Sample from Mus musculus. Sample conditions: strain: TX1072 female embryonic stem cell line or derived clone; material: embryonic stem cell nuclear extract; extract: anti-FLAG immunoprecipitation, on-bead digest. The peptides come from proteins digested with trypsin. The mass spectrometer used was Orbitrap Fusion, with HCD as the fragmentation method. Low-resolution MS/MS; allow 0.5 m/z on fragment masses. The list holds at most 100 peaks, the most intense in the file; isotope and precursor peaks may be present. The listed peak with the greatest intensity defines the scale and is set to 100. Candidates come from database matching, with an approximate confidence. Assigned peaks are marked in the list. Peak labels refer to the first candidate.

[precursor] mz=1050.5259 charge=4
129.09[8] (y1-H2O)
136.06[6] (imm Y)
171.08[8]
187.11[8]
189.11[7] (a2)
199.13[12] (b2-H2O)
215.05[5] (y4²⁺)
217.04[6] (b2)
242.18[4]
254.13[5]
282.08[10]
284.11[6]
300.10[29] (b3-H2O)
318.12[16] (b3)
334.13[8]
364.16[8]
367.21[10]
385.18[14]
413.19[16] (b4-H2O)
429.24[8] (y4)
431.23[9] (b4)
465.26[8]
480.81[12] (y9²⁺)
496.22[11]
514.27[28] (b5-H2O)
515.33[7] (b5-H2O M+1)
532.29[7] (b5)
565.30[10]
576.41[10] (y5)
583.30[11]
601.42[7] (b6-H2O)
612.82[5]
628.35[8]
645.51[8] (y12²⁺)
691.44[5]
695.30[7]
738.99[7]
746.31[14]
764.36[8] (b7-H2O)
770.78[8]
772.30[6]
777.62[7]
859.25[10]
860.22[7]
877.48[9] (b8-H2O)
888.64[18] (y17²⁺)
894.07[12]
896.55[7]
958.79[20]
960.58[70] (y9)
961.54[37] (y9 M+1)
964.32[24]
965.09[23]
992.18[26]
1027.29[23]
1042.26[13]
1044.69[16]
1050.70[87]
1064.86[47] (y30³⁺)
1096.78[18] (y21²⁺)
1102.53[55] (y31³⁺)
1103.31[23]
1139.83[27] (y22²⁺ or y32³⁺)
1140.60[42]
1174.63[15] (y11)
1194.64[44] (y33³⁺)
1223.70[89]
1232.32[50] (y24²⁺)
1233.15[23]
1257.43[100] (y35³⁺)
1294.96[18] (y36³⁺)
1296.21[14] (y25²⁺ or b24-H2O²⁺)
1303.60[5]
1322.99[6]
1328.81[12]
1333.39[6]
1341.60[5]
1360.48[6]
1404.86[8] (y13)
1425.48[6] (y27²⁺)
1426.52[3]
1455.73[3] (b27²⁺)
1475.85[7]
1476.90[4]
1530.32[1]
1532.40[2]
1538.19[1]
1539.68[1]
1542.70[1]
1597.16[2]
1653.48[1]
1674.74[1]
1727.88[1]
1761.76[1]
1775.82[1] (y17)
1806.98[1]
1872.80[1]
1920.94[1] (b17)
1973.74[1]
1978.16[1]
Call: ESTLTSYIILQTEEKPSSLSTDGQDADDTLPSSIFGPKK (confidence 99%)
Modifications: none | Chemical formula: C182H292N44O69 | Calculated mass: 4198.0693 Da | Matched intensity: 52% | Bond coverage: 18 of 38 | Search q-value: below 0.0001 | Organism: Mus musculus | Measured neutral mass: 4198.074 Da | Order not shown by the fragments: E1-S2, Y7-I8, L10-T12, E13-K15, P16-S17, L19-D22, G23-A26, T29-L30, P31-I34, G36-K39